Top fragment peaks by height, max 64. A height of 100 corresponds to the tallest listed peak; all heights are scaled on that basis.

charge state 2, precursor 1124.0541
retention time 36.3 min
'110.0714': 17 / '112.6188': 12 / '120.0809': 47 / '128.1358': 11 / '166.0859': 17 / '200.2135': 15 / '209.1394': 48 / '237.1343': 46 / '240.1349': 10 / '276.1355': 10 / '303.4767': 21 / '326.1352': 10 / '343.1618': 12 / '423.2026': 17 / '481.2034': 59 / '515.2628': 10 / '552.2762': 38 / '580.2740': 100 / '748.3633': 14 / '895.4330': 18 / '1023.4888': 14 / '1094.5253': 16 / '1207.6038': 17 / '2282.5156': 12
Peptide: HVEDVPAFQALGSLNDLQFF (very likely)
Modifications: none
Molecular formula: C104H151N25O31
Calculated mass: 2246.1008 Da
Precursor error: -3.2 ppm
Protein match: Zinc-alpha-2-glycoprotein (AZGP1, P25311)
Location: 40-59
Precursor neutral mass: 2246.094 Da
Order not fixed by the main ion series: H1-V2, E3-D4, P6-A7, G12-F19
Labelled peaks:
110.0714  immonium H
120.0809  immonium F
166.0859  y1
209.1394  a2
237.1343  b2
276.1355  internal FQ
343.1618  internal LND
423.2026  y3-18
481.2034  b4
515.2628  internal PAFQA
552.2762  a5
580.2740  b5
748.3633  b7
895.4330  b8
1023.4888  b9
1094.5253  b10
1207.6038  b11

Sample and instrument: Taxon: Homo sapiens. Recorded for this sample: material: sputum. Digestion protease: trypsin. The instrument used was Q Exactive HF.